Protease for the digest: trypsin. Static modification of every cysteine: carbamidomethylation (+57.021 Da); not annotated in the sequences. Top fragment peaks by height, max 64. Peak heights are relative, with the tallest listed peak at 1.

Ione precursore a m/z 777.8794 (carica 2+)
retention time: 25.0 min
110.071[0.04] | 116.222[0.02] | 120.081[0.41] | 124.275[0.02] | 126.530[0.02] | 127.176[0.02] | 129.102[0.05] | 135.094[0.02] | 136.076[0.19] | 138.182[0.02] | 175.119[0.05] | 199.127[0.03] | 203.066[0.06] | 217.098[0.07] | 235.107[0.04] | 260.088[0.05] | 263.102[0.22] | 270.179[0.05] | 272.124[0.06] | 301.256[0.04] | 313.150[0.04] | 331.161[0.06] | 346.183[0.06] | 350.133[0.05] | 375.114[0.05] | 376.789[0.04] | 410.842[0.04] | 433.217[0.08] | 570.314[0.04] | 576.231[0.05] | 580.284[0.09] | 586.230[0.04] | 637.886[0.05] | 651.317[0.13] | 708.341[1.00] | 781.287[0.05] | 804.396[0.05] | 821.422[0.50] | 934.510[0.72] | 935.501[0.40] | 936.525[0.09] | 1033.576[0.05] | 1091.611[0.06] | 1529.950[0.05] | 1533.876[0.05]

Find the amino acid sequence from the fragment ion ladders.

The neutral mass is 1553.744 Da for the 2+ precursor at m/z 777.8794.

y ions in order from the C-terminus, measured from water plus a proton (19.018):
y1 175.119: +156.101 = R
y3 346.183: +171.064 = a gap that could be G + N
y4 433.217: +87.034 = S
y5 580.284: +147.067 = F
y6 651.317: +71.033 = A
y7 708.341: +57.024 = G
y8 821.422: +113.081 = L/I
y9 934.510: +113.088 = L/I
y10 1033.576: +99.066 = V
Step from the last y ion to MH+: 521.18 = unidentified residues

b series, reading in from the N-terminus, initial value a proton (1.007):
b2 263.102: +262.095 = a gap that could be D + F, or M + M
b3 350.133: +87.031 = S

Joining the ladders at b 350.133 and y 1033.576: 172.05 = a gap that could be D + G

These steps get as far as (262.095 Da)S(172.05 Da)VLLGAFS(171.064 Da)R, leaving the gaps open. L = Leu or Ile.

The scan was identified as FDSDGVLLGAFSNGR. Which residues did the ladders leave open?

- FD: calculated 262.095, observed 262.095
- DG: calculated 172.048, observed 172.05
- NG: calculated 171.064, observed 171.064
Total: 1553.747 Da calculated, 1553.744 Da from the precursor.

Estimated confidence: very strong, 99%
Peak annotations: 175.119 y1; 346.183 y3; 433.217 y4; 580.284 y5; 651.317 y6; 708.341 y7; 821.422 y8; 934.510 y9; 1033.576 y10; 263.102 b2; 350.133 b3; 804.396 y8-NH3; 235.107 a2; 203.066 DS internal; 260.088 SDG internal; 270.179 GVL internal; 272.124 DGV internal; 375.114 DSDG internal; 120.081 imm. F; 935.501 y9 M+1